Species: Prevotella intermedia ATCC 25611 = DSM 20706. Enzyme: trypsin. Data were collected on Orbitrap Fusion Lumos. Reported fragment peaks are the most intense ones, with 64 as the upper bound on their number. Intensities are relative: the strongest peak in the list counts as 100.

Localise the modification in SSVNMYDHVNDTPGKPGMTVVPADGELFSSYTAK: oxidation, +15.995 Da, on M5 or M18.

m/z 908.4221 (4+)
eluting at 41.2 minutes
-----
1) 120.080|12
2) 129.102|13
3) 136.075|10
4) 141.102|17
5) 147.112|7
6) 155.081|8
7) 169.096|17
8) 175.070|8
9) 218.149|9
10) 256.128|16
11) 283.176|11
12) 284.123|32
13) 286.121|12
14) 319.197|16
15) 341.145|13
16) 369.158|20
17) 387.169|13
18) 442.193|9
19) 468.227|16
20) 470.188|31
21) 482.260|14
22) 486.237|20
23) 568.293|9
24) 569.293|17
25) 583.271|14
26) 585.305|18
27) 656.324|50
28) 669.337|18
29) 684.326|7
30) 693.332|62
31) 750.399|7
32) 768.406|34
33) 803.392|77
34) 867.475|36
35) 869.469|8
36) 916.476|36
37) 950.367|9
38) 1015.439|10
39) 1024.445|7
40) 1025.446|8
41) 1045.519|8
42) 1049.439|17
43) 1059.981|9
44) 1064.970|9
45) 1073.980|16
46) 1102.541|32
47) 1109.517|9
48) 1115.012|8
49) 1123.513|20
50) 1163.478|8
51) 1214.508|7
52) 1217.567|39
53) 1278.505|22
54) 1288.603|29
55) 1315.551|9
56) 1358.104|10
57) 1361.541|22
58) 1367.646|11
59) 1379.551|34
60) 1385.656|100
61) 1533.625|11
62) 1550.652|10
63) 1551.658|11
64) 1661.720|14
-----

b9 at 1049.439, b11 at 1278.505 and b12 at 1379.551 will fit M5 but will not fit M18. site: M5 | peptide: SSVNM[Oxidation]YDHVNDTPGKPGMTVVPADGELFSSYTAK.

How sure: firm, 99%
Fragment annotation: y1 (147.112) | y2 (218.149) | y3 (319.197) | y4 (482.260) | y5 (569.293) | y6 (656.324) | y7 (803.392) | y8 (916.476) | y9 (1045.519) | y10 (1102.541) | y11 (1217.567) | y12 (1288.603) | y13 (1385.656) | y13^2 (693.332) | b2 (175.070) | b8 (950.367) | b9 (1049.439) | b10 (1163.478) | b11 (1278.505) | b12 (1379.551) | b14 (1533.625) | b15 (1661.720) | b19^2 (1024.445) | b20^2 (1073.980) | b21^2 (1123.513) | b26^2 (1358.104) | y1-18 (129.102) | y13-18 (1367.646) | y13-18^2 (684.326) | b3-18 (256.128) | b11-64 (1214.508) | b12-64 (1315.551) | b12-18 (1361.541) | b19-18^2 (1015.439) | b20-18^2 (1064.970) | internal PA-28 (141.102) | internal PG (155.081) | internal PA (169.096) | internal PGK (283.176) | internal PAD (284.123) | internal PGM (286.121) | internal PADG (341.145) | internal PGMT (387.169) | internal PADGE (470.188) | internal PGMTV (486.237) | internal PGKPGM (568.293) | internal PADGEL (583.271) | internal PGMTVV (585.305) | immonium F (120.080) | immonium Y (136.075)